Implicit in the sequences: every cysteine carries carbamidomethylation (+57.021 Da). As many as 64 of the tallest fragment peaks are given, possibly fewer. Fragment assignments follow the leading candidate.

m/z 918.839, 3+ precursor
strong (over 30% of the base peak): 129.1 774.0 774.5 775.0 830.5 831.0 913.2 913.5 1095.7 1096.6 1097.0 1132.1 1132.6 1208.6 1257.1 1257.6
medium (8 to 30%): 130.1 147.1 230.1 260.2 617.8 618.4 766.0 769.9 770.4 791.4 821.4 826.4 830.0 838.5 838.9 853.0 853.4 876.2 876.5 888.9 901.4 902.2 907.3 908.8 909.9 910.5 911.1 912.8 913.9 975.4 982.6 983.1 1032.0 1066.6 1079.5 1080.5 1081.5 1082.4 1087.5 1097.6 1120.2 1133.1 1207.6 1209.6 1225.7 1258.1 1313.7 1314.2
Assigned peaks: 1096.6 y10+, 1225.7 y11+, 774.5 y14++, 1032.0 y18++, 1097.0 y19++, 1132.6 y20++, 1257.1 y22++, 1314.2 y23++, 876.5 y23+++, 791.4 b7+, 1079.5 b9+, 1207.6 b10+, 838.5 y15++ or y22+++, 982.6 y17++ or y9-NH3+, 1080.5 b9+ iso1
Peptide: KLSYAEVCQKPPKEPSSVLVQ[Deamidated]PLR (uncertain, 40%) or KLSYAEVCQ[Deamidated]KPPKEPSSVLVQPLR (outside chance, 25%)
Positional isomers that this scan does not fully resolve.

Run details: The sample comes from Homo sapiens. enzyme=trypsin. MS2 spectra: HCD, acquired on Orbitrap Fusion Lumos. Fragment tolerance: 0.5 m/z.